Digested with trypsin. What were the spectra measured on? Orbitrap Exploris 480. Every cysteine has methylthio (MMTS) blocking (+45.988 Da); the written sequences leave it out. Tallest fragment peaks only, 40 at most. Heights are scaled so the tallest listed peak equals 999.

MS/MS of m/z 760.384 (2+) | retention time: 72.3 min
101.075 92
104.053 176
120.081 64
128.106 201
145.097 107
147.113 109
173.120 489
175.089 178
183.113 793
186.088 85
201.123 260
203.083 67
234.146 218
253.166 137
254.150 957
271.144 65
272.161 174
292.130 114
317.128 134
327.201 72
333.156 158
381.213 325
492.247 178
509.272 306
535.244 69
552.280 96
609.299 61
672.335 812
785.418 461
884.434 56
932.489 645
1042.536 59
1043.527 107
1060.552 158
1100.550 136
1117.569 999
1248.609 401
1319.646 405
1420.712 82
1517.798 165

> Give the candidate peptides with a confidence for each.
VTAMGQFIYQFSK (near certain)

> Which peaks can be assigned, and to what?
mz,ion
1117.57,y9+
254.15,b3-H2O+
672.34,y5+
183.11,b2-H2O+
932.49,y7+
785.42,y6+
1319.65,y11+
1248.61,y10+
381.21,y3+
509.27,y4+
201.12,b2+
234.15,y2+
492.25,y4-NH3+
175.09,int(AM-CO)
104.05,immonium M
272.16,b3+
333.16,int(GQF)
1060.55,y8+
1100.55,y9-NH3+
317.13,int(MGQ)
292.13,int(YQ)
147.11,y1+
1043.53,y8-NH3+
552.28,int(QFIY)
186.09,int(GQ)
203.08,int(AM)
120.08,immonium F
1042.54,y8-H2O+

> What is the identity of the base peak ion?
For m/z 1117.569, the assignment is y9+: the last 9 residues (GQFIYQFSK), charge 1+.